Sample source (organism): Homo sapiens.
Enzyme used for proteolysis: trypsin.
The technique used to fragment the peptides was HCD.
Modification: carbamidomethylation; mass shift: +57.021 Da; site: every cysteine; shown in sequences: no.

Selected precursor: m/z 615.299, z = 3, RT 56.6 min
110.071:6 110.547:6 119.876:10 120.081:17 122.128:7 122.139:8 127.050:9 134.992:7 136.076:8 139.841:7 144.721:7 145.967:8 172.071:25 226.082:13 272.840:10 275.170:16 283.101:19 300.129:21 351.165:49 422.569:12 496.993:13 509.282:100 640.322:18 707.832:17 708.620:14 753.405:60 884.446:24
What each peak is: 275.170 (y2); 509.282 (y4); 640.322 (y5); 753.405 (y6); 884.446 (y7); 172.071 (b2); 300.129 (b3); 707.832 (y12-NH3++); 283.101 (b3-NH3); 110.071 (Imm-H); 120.081 (Imm-F)
Sequence: GNQLQ[+0.9840]EFAAMLMPHQK
Conf.: 0.75
Other contenders: GNQLQEFAAMLMPHQK with an M+1 precursor [0.10]
Taxon: Homo sapiens
Observed mass: 1842.875 Da